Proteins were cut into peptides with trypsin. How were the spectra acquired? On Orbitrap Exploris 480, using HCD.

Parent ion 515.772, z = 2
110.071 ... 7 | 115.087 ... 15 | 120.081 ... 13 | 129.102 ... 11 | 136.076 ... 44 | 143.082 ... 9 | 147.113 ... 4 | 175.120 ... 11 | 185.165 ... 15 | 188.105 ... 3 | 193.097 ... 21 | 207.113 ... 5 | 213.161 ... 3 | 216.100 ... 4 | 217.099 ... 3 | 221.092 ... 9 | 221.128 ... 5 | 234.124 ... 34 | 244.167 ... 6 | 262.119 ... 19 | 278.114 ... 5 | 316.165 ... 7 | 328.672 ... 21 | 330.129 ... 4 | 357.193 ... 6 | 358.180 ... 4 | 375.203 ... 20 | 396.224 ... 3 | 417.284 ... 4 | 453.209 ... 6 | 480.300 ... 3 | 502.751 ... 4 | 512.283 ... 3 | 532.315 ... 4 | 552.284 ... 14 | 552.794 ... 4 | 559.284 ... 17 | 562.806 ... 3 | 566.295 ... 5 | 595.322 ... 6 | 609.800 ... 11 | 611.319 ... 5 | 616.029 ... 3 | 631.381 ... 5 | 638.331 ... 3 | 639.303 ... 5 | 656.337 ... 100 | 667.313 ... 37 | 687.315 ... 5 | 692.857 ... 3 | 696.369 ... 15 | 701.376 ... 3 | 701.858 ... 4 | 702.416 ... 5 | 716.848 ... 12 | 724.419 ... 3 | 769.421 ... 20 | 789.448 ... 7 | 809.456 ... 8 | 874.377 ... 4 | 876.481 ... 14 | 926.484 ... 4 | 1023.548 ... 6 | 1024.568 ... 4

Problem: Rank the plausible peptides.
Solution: NFLPPESAR, probability 99%

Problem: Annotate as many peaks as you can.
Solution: F immonium 120.081; y1 175.120; a2 234.124; b2 262.119; y3-NH3 316.165; y6(2+) 328.672; b3-H2O 357.193; b3-NH3 358.180; b3 375.203; b5-NH3 552.284; y5 559.284; y6-H2O 638.331; y6 656.337; y7 769.421